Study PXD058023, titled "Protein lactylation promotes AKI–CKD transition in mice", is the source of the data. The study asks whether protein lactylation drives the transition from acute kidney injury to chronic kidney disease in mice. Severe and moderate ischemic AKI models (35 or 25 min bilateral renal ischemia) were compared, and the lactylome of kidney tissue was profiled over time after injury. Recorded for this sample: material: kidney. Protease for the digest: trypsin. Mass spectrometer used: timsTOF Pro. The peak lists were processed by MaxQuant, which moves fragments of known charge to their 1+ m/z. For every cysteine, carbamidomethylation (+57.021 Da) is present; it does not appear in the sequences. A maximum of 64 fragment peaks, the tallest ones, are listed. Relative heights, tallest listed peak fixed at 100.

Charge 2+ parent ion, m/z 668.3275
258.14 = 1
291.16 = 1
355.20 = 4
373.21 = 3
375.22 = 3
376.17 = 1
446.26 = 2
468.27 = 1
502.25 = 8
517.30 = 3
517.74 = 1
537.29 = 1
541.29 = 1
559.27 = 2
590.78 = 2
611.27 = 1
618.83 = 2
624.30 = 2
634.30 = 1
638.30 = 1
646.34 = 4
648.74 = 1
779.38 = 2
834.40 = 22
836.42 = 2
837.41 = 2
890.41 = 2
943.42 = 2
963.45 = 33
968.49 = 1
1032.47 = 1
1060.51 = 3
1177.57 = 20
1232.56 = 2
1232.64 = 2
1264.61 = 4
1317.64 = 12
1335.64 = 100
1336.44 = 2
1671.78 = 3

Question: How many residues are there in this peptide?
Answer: Residue count: 12.

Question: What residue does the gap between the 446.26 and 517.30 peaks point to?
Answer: The step is 71.04; alanine (A) has residue mass 71.04 and matches it.

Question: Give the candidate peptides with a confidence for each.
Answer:
  ASK[hydroxyisobutyryl]EGMEAAVEK - strong, 90%

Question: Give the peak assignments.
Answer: 1335.64 (p+) | 963.45 (y9+) | 834.40 (y8+) | 1177.57 (y10+) | 502.25 (b4+) | 355.20 (b3-H2O+) | 1264.61 (y11+) | 646.34 (y6+) | 375.22 (y3+) | 517.30 (y5+) | 1060.51 (b10+) | 373.21 (b3+) | 943.42 (b9-H2O+) | 559.27 (b5+) | 624.30 (y11-NH3++) | 446.26 (y4+) | 258.14 (y2-H2O+)

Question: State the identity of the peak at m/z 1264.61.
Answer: At m/z 1264.61 the ion is y11+, which denotes the last 11 residues (SKEGMEAAVEK), charge 1+.